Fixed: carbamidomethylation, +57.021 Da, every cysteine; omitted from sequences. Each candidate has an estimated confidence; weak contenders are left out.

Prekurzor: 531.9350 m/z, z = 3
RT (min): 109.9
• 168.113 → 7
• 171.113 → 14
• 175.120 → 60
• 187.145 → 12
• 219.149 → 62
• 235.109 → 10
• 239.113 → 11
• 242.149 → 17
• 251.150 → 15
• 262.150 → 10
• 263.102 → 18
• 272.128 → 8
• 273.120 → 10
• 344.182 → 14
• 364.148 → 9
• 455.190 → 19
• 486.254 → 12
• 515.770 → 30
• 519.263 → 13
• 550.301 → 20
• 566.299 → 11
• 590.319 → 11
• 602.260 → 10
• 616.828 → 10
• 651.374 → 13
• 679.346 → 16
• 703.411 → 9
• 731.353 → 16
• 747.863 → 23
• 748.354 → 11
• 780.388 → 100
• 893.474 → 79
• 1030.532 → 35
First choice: VFDTTHLTELFDR
ID confidence: 99%
PTMs: none; Monoisotopic mass: 1592.7835 Da; Bond coverage: 9 of 12; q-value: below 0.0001; Protein match: Ribosomal silencing factor RsfS (rsfS, Q1LQA9); Protein's organism: Cupriavidus metallidurans; Measured neutral mass: 1592.783 Da; Order not fixed by the main ion series: F2-D3, L10-D12
What each peak is:
* 175.120 = y1
* 219.149 = a2
* 235.109 = internal-FD-CO
* 239.113 = internal-TH
* 251.150 = internal-HL
* 263.102 = internal-FD
* 273.120 = y2-NH3
* 344.182 = internal-LTE
* 455.190 = internal-DTTH
* 515.770 = y8++
* 550.301 = y4
* 566.299 = y9++
* 616.828 = y10++
* 679.346 = y5
* 747.863 = y12++
* 780.388 = y6
* 893.474 = y7
* 1030.532 = y8

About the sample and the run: The sample was prepared from Cupriavidus metallidurans CH34. Conditions of this sample: medium: Tris-buffered mineral salt medium with sodium gluconate. The enzyme used for digestion was trypsin. Note that the data were acquired on Orbitrap Exploris 480 with HCD fragmentation.